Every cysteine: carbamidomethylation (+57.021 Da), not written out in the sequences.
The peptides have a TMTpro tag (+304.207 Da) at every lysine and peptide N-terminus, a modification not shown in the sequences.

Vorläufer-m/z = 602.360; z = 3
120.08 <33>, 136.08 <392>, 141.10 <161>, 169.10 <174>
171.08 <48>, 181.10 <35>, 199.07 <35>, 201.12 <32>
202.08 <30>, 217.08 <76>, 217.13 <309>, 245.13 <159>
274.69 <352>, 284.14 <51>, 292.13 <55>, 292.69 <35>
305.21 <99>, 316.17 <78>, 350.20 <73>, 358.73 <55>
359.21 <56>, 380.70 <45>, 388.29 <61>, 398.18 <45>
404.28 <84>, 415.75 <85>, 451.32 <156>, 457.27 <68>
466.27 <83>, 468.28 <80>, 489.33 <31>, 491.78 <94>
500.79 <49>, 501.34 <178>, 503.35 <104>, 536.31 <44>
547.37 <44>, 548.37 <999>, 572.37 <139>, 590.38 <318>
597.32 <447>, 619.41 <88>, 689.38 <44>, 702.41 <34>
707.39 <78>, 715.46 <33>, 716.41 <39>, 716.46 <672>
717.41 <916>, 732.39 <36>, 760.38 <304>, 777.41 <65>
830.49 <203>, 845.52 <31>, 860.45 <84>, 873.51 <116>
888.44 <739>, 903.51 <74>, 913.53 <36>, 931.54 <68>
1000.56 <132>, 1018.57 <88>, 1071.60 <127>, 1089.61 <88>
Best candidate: PVTDLTSAPAPK (99%)
PTMs: only the fixed ones
Formula: C69[13C]14H139N15[15N]4O24
Calculated mass: 1804.0591 Da
Bonds covered: 10 of 11
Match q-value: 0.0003
Taxon: Mus musculus
Observed mass: 1804.058 Da
Stretches of unproven order: T3-D4
Annotation: {"548.37": "y2", "717.41": "b4", "716.46": "y4", "274.69": "y2(2+)", "830.49": "b5", "501.34": "b2", "169.10": "int. AP", "141.10": "int. AP-CO", "451.32": "y1", "1000.56": "b7-H2O", "1071.60": "b8-H2O", "305.21": "whole tag", "1018.57": "b7", "1089.61": "b8", "619.41": "y3", "217.08": "int. TD", "931.54": "b6", "358.73": "y4(2+)", "913.53": "b6-H2O", "199.07": "int. TD-H2O", "702.41": "y11(2+)", "201.12": "int. VT"}

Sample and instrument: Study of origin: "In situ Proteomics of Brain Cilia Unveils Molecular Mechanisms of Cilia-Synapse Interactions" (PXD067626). The analysed material came from Mus musculus. Sample details: extract: streptavidin-enriched biotinylated proteins; fraction: fraction 7. Enzyme used for proteolysis: trypsin. The fragmentation method was HCD.